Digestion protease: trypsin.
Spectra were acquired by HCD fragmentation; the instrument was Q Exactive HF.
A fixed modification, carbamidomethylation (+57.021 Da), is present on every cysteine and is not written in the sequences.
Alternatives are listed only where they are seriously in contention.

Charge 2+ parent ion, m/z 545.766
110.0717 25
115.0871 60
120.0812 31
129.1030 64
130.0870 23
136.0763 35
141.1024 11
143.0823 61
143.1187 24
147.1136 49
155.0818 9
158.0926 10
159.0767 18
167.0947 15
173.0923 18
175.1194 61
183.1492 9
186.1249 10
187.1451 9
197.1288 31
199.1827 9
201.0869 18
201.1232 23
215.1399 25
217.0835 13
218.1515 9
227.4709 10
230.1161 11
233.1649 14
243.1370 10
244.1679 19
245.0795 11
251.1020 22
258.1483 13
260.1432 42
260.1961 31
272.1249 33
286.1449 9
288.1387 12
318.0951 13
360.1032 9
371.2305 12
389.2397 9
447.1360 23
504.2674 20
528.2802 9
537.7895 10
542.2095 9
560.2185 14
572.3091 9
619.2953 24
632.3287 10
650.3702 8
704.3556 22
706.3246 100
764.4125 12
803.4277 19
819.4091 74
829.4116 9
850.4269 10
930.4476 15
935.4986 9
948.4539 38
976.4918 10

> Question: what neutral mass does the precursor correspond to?
From (m/z − 1.00728) × 2 we get 1089.517 Da.

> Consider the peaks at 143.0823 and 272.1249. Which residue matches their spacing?
That is a gap of 129.0426, so it matches glutamate (E) (residue mass 129.0426).

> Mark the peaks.
m/z 115.0871: a2
m/z 129.1030: y1-H2O
m/z 130.0870: y1-NH3
m/z 143.0823: b2
m/z 147.1136: y1
m/z 260.1961: y2
m/z 272.1249: b3
m/z 318.0951: int SDD
m/z 360.1032: int DDE
m/z 371.2305: y3-H2O
m/z 389.2397: y3
m/z 447.1360: int SDDE
m/z 504.2674: y4
m/z 619.2953: y5
m/z 706.3246: y6
m/z 819.4091: y7
m/z 930.4476: y8-H2O
m/z 948.4539: y8

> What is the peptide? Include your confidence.
AAELSDDELK
Est. probability: 99%

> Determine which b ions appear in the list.
b2 and b3.

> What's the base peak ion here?
m/z 706.3246, ion y6, the last 6 residues (SDDELK), charge 1+.